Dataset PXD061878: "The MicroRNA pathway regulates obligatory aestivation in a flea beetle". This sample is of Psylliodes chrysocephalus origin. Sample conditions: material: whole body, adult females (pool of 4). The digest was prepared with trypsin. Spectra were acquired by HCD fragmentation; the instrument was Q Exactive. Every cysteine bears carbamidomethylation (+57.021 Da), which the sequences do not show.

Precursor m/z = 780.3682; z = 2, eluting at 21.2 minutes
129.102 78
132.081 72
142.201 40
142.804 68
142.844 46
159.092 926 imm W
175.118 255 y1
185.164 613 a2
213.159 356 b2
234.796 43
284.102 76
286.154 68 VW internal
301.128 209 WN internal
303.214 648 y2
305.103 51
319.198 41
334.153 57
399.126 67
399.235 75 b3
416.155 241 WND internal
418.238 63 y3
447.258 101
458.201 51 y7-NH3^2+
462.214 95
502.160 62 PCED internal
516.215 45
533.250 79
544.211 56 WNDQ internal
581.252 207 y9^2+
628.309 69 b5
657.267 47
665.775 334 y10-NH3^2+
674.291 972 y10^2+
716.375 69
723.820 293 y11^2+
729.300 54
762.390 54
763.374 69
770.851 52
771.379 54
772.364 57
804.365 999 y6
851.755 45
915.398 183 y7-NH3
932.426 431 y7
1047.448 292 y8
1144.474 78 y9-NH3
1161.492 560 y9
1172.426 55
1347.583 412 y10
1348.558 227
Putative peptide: IVWNDQPCEDKR
How sure: near certain
Mass error: +1.3 ppm
Bond coverage: 9 of 11
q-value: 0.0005
Protein: C-type lectin domain-containing protein (PSYICH_LOCUS13217, A0A9P0D2A9)
Location: 276-287
Organism: Psylliodes chrysocephalus
Observed mass: 1558.722 Da